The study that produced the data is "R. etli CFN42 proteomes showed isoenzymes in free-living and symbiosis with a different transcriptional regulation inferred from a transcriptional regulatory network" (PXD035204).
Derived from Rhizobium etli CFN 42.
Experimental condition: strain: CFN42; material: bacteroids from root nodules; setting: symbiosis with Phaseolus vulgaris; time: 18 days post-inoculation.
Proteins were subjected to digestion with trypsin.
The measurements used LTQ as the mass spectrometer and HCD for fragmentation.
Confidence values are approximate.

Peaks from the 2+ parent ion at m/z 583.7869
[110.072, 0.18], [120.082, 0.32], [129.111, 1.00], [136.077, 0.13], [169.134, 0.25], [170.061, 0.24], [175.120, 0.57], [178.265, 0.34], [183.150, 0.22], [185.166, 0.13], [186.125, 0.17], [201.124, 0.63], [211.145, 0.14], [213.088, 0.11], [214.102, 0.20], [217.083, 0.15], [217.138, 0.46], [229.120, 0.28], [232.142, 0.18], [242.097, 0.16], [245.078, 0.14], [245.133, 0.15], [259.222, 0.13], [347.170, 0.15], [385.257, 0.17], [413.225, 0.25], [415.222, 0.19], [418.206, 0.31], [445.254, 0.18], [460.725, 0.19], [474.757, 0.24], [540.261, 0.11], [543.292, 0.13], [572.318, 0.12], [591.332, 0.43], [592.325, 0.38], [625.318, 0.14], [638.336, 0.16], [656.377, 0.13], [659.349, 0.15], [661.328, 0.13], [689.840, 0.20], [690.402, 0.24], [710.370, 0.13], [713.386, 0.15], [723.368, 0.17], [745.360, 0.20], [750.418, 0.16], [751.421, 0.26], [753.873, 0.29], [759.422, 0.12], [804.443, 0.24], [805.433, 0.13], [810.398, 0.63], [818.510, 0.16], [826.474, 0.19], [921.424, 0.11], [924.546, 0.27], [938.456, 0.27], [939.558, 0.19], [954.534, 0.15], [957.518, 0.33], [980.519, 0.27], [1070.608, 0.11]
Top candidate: DIQSMFAQAR, confident
Mods: none
Elemental formula: C49H79N15O16S
Calculated monoisotopic mass: 1165.5550 Da
Precursor mass error: +3.6 ppm
Share of listed intensity explained: 25%
Cleavages seen: 7 of 9
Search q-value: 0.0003
Protein's organism: Rhizobium etli
Precursor neutral mass: 1165.559 Da
Residues whose order the peaks leave open: D1-I2, A7-Q8
Marked peaks:
[110.072, 0.18] ?, [120.082, 0.32] imm F, [129.111, 1.00] ?, [136.077, 0.13] ?, [169.134, 0.25] ?, [170.061, 0.24] ?, [175.120, 0.57] y1, [178.265, 0.34] ?, [183.150, 0.22] ?, [185.166, 0.13] ?, [186.125, 0.17] ?, [201.124, 0.63] a2, [211.145, 0.14] ?, [213.088, 0.11] ?, [214.102, 0.20] ?, [217.083, 0.15] ?, [217.138, 0.46] ?, [229.120, 0.28] b2, [232.142, 0.18] ?, [242.097, 0.16] ?, [245.078, 0.14] ?, [245.133, 0.15] ?, [259.222, 0.13] ?, [347.170, 0.15] ?, [385.257, 0.17] ?, [413.225, 0.25] ?, [415.222, 0.19] ?, [418.206, 0.31] ?, [445.254, 0.18] y4, [460.725, 0.19] y8-H2O^2, [474.757, 0.24] ?, [540.261, 0.11] ?, [543.292, 0.13] ?, [572.318, 0.12] ?, [591.332, 0.43] ?, [592.325, 0.38] y5, [625.318, 0.14] ?, [638.336, 0.16] ?, [656.377, 0.13] ?, [659.349, 0.15] ?, [661.328, 0.13] ?, [689.840, 0.20] ?, [690.402, 0.24] ?, [710.370, 0.13] ?, [713.386, 0.15] ?, [723.368, 0.17] y6, [745.360, 0.20] ?, [750.418, 0.16] ?, [751.421, 0.26] ?, [753.873, 0.29] ?, [759.422, 0.12] ?, [804.443, 0.24] ?, [805.433, 0.13] ?, [810.398, 0.63] y7, [818.510, 0.16] ?, [826.474, 0.19] ?, [921.424, 0.11] b8, [924.546, 0.27] ?, [938.456, 0.27] y8, [939.558, 0.19] ?, [954.534, 0.15] ?, [957.518, 0.33] ?, [980.519, 0.27] ?, [1070.608, 0.11] ?